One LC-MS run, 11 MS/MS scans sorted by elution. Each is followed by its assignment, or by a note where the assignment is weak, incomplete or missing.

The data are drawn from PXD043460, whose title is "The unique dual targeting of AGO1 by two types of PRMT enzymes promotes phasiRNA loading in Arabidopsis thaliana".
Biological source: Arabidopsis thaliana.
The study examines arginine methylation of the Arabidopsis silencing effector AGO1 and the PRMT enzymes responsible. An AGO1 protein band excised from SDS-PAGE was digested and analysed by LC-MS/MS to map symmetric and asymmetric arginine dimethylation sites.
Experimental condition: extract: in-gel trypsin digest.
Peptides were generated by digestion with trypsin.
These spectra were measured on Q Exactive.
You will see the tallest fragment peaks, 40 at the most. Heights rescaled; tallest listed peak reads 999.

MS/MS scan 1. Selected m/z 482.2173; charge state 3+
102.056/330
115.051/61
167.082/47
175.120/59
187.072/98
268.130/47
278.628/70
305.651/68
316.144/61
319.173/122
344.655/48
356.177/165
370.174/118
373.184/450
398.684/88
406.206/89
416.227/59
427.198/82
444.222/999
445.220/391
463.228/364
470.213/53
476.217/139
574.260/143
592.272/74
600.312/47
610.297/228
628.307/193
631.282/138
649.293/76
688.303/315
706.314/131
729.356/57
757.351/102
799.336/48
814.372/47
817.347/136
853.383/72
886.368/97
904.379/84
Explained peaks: 175.12 y1, 319.17 y3, 406.21 y4, 463.23 y5, 592.27 y6, 649.29 y7, 706.31 y8, 817.35 y9, 904.38 y10, 373.18 b3, 444.22 b4, 628.31 b6, 370.17 b7++, 398.68 b8++, 853.38 b9, 427.20 b9++, 445.22 y5-H2O, 574.26 y6-H2O, 631.28 y7-H2O, 316.14 y7-H2O++, 688.30 y8-H2O, 344.66 y8-H2O++, 799.34 y9-H2O, 886.37 y10-H2O, 610.30 b6-H2O, 305.65 b6-H2O++, 416.23 a4, 600.31 a6, 476.22 precursor-H2O+++, 115.05 internal GG, 187.07 internal DA, 102.06 immonium E
ID: RTDAPSE[-18.0106]GGEGSGSR
Match confidence: 0.45
Next best: RTDAPSEGGE[-18.0106]GSGSR (confidence 0.20)
These differ only in where the modification sits.

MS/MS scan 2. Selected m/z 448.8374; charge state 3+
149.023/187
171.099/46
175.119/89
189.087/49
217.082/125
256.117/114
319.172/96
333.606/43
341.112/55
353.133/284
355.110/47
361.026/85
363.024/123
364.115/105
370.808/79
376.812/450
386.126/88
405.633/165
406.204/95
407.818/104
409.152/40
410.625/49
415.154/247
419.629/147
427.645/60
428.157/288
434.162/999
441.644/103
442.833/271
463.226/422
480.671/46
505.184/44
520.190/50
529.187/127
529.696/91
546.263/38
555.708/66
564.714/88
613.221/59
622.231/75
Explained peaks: 175.12 y1, 319.17 y3, 406.20 y4, 463.23 y5, 480.67 y10++, 353.13 y11+++, 564.71 y12++, 376.81 y12+++, 622.23 y13++, 415.15 y13+++, 217.08 b2, 520.19 y11-H2O++, 555.71 y12-H2O++, 613.22 y13-H2O++, 189.09 a2, 442.83 precursor-H2O+++
ID: TDAPSEGGEGSGSR and a calcium ion in place of two protons (+37.947 Da), position not fixed by the fragments
Match confidence: 0.90

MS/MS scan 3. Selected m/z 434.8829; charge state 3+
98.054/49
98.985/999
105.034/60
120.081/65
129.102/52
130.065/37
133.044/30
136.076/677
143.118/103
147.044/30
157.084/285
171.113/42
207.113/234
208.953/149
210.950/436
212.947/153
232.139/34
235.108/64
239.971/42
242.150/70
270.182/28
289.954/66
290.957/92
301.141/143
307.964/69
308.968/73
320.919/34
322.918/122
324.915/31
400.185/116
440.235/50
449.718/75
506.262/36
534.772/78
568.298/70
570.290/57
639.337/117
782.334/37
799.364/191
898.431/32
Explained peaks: 440.24 y3, 568.30 y4, 639.34 y5, 799.36 y6, 400.19 y6++, 898.43 y7, 449.72 y7++, 506.26 y8++, 534.77 y9++, 570.29 y10++, 235.11 b2, 782.33 y6-NH3, 207.11 a2, 242.15 internal AGL, 270.18 internal GLV, 133.04 immonium C(cam), 136.08 immonium Y
ID: YAGLVC[+57.0215]AQAH[+57.0215]R
Match confidence: 0.60

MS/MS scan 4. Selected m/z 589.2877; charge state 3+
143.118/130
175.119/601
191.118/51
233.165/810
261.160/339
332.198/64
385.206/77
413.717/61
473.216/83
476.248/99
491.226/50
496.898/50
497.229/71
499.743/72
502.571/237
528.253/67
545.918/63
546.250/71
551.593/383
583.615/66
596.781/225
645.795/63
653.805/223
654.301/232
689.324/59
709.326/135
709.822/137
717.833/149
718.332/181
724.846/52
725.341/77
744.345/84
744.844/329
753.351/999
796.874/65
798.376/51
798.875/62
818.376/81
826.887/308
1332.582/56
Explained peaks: 175.12 y1, 476.25 y4, 385.21 y6++, 528.25 y8++, 596.78 y9++, 653.81 y10++, 717.83 y11++, 753.35 y12++, 502.57 y12+++, 826.89 y13++, 551.59 y13+++, 261.16 b2, 332.20 b3, 689.32 b11++, 709.33 y11-NH3++, 744.35 y12-H2O++, 744.84 y12-NH3++, 818.38 y13-NH3++, 233.17 a2, 583.62 precursor-NH3+++, 654.30 y10++ iso1, 709.82 y11-NH3++ iso1, 718.33 y11++ iso1
ID: LFAQNHND[+57.0215]RHSVDR
Match confidence: 0.30
Next best: LFAQNHNDRH[+57.0215]SVDR (confidence 0.25); LFAQNH[+57.0215]NDRHSVDR (confidence 0.15)
These differ only in where the modification sits.

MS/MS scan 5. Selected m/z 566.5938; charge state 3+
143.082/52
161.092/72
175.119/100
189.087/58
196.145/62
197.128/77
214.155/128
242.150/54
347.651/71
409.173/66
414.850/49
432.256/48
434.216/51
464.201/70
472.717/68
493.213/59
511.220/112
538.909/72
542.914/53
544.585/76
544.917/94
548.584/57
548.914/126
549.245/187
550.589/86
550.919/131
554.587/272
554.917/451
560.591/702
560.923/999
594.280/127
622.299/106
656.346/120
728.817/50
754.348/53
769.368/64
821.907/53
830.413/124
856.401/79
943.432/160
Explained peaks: 175.12 y1, 432.26 y4, 656.35 y6, 728.82 y12++, 242.15 b2, 464.20 b7++, 754.35 y7-NH3, 594.28 y10-NH3++, 214.16 a2, 560.59 precursor-H2O+++, 560.92 precursor-NH3+++, 434.22 internal NYR, 549.25 internal NYRD
ID: QLVDNYRDSHLGSR, carrying a calcium ion in place of two protons (+37.947 Da) at an undetermined site
Match confidence: 0.40

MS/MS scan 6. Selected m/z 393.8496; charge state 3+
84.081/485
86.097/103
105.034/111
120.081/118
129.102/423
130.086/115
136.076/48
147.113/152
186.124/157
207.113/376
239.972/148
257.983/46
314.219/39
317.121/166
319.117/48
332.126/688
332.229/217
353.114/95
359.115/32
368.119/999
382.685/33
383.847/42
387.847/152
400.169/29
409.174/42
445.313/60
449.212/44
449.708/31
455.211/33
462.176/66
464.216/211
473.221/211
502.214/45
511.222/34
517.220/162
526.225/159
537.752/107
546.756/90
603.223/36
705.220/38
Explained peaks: 147.11 y1, 332.23 y3, 445.31 y4, 473.22 y8++, 546.76 y9++, 517.22 b9++, 129.10 y1-H2O, 130.09 y1-NH3, 314.22 y3-H2O, 382.69 y7-H2O++, 464.22 y8-H2O++, 537.75 y9-H2O++, 207.11 a2, 387.85 precursor-H2O+++, 84.08 immonium K-NH3, 86.10 immonium L/I, 120.08 immonium F, 136.08 immonium Y
ID: SFYSPDIGKK and a calcium ion in place of two protons (+37.947 Da), position not fixed by the fragments
Match confidence: 0.90

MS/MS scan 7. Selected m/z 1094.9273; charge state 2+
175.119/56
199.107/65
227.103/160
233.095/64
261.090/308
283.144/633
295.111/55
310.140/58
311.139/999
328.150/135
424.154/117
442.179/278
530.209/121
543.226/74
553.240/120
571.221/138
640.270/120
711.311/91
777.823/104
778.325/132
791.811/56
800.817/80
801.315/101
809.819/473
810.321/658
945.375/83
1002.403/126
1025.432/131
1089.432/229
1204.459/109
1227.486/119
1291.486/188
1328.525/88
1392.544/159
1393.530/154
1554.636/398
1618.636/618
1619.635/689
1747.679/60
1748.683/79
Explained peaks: 175.12 y1, 553.24 y5, 640.27 y6, 711.31 y7, 945.38 y9, 1002.40 y10, 1089.43 y11, 1204.46 y12, 1291.49 y13, 1392.54 y14, 1618.64 y16, 809.82 y16++, 1747.68 y17, 311.14 b2, 442.18 b3, 571.22 b4, 1025.43 y11-CH4SO, 1227.49 y13-CH4SO, 1554.64 y16-CH4SO, 777.82 y16-CH4SO++, 800.82 y16-H2O++, 801.32 y16-NH3++, 283.14 a2, 543.23 a4, 199.11 internal EP-CO, 227.10 internal EP, 233.10 internal ME-CO, 261.09 internal ME, 295.11 internal YM, 310.14 internal PET-H2O, 328.15 internal PET, 424.15 internal YME, 530.21 internal PETSD, 778.33 y16-CH4SO++ iso1, 810.32 y16++ iso1, 1619.64 y16 iso1, 1748.68 y17 iso1
ID: FYMEPETSDSGSM[+15.9949]ASGSM[+31.9898]AR
Match confidence: 0.85
Intensity explained: 96%; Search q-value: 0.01

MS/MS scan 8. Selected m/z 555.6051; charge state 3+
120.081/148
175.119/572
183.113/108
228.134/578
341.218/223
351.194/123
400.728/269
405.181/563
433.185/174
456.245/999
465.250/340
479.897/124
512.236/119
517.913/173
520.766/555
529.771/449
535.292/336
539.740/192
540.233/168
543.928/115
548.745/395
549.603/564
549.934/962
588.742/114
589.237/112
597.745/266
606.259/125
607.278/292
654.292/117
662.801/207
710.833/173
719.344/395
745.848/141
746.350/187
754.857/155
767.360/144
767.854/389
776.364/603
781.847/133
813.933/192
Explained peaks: 175.12 y1, 351.19 y7++, 400.73 y8++, 465.25 y9++, 529.77 y10++, 606.26 y11++, 662.80 y12++, 719.34 y13++, 479.90 y13+++, 776.36 y14++, 517.91 y14+++, 228.13 b2, 341.22 b3, 607.28 b5, 745.85 b14++, 456.25 y9-H2O++, 520.77 y10-H2O++, 597.75 y11-NH3++, 654.29 y12-NH3++, 710.83 y13-NH3++, 767.36 y14-H2O++, 767.85 y14-NH3++, 549.60 precursor-H2O+++, 549.93 precursor-NH3+++, 746.35 b14++ iso1
ID: INLLDEEVGAGGQRR and a calcium ion in place of two protons (+37.947 Da), position not fixed by the fragments
Match confidence: 0.90

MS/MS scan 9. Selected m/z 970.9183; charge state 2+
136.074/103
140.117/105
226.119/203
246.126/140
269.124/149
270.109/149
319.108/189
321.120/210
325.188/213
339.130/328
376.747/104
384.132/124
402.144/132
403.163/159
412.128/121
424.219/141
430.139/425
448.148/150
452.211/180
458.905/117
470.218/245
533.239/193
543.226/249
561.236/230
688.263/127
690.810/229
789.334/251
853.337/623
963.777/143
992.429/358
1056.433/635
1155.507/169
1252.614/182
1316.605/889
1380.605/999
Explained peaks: 1056.43 y8, 1155.51 y9, 1380.61 y11, 690.81 y11++, 448.15 b4, 561.24 b5, 992.43 y8-CH4SO, 1316.61 y11-CH4SO, 270.11 b3-H2O, 430.14 b4-H2O, 543.23 b5-H2O, 533.24 a5, 319.11 internal GTC[+57.0215], 325.19 internal PQV
ID: EGTC[+57.0215]LPQVGQW[+31.9898]NM[+15.9949]MNK
Match confidence: 0.15
Next best: EGTC[+57.0215]LPQVGQWNM[+15.9949]M[+31.9898]NK (confidence 0.15); EGTC[+57.0215]LPQVGQW[+31.9898]NMM[+15.9949]NK (confidence 0.10)
These differ only in where the modification sits.

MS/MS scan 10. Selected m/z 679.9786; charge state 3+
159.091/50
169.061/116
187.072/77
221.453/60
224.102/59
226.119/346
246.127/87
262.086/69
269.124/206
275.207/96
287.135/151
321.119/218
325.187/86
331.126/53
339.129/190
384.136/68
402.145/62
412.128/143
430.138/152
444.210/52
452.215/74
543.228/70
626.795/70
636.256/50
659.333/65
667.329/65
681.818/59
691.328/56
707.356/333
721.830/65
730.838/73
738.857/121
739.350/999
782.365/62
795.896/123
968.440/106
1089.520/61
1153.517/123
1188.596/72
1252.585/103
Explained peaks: 275.21 y2, 667.33 y5, 782.37 y6, 968.44 y7, 1153.52 y9, 1252.59 y10, 626.80 y10++, 739.35 y12++, 795.90 y13++, 187.07 b2, 1089.52 y9-CH4SO, 707.36 y12-CH4SO++, 730.84 y12-NH3++, 169.06 b2-H2O, 430.14 b4-H2O, 543.23 b5-H2O, 226.12 internal PQ, 262.09 internal TC[+57.0215], 325.19 internal PQV, 159.09 immonium W
ID: EGTC[+57.0215]LPQVGQWN[+0.9840]M[+15.9949]MNKK
Match confidence: 0.50
Next best: EGTC[+57.0215]LPQVGQWN[+0.9840]MM[+15.9949]NKK (confidence 0.45)
These differ only in where the modification sits.

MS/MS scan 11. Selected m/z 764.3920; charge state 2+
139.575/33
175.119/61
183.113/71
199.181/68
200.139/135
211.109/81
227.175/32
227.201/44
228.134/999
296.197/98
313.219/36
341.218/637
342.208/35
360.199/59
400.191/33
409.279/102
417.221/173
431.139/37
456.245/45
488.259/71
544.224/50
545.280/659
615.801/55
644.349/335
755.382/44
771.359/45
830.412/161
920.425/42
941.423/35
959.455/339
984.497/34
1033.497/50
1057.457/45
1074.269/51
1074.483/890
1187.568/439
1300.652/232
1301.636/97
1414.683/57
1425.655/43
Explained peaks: 175.12 y1, 360.20 y3, 417.22 y4, 488.26 y5, 545.28 y6, 644.35 y7, 830.41 y8, 959.46 y9, 1074.48 y10, 1187.57 y11, 1300.65 y12, 1414.68 y13, 228.13 b2, 341.22 b3, 400.19 y4-NH3, 1057.46 y10-NH3, 211.11 b2-NH3, 200.14 a2, 755.38 precursor-H2O++, 199.18 internal LL-CO, 227.18 internal LL, 431.14 internal DEE[+57.0215], 456.25 internal NLLD, 544.22 internal LDEE[+57.0215]
ID: INLLDEE[+57.0215]VGAGGQR
Match confidence: 0.75